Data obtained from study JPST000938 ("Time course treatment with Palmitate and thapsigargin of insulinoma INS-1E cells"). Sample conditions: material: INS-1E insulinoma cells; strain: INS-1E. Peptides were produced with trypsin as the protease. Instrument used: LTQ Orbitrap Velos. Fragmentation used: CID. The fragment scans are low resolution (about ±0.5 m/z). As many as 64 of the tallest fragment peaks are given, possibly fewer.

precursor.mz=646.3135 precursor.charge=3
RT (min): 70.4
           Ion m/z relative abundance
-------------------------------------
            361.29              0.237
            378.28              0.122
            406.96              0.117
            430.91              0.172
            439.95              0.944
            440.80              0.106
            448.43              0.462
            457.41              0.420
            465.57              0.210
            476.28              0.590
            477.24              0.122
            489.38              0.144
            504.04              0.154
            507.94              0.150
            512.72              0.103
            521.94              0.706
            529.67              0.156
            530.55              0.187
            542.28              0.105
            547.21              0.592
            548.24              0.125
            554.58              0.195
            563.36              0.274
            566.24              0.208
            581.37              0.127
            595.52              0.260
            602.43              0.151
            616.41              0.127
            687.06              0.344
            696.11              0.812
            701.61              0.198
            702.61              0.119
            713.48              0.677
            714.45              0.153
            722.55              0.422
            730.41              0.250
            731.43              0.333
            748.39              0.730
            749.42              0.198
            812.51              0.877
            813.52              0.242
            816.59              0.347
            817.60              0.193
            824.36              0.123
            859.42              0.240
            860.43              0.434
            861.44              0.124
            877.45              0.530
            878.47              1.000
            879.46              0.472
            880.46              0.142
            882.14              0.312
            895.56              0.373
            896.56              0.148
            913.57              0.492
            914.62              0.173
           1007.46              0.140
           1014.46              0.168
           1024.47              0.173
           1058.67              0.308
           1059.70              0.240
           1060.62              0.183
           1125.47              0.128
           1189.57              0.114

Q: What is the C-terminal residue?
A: Arginine [R].

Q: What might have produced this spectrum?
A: (+304.21)-GFGFVTFENSADADR (confidence 99%)

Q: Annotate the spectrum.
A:
  361.29 y_3
  476.28 y_4
  477.24 y_4 isotope
  512.72 y_9++
  521.94 b_7-H2O++
  547.21 y_5
  548.24 y_5 isotope
  563.36 y_10++
  566.24 b_3
  595.52 b_8++
  696.11 b_10++
  713.48 b_4
  714.45 b_4 isotope
  722.55 b_11-H2O++
  730.41 y_7-H2O
  731.43 b_11++
  748.39 y_7
  749.42 y_7 isotope
  812.51 b_5
  813.52 b_5 isotope
  859.42 y_8-H2O
  877.45 y_8
  882.14 b_14++
  895.56 b_6-H2O
  896.56 b_6-H2O isotope
  913.57 b_6
  914.62 b_6 isotope
  1007.46 y_9-NH3
  1024.47 y_9
  1125.47 y_10

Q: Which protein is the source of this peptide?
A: RNA binding protein fox-1 homolog 2 (Rbfox2, A1A5R1, Rattus norvegicus), residues 203 to 217 (shared; other genes: 2).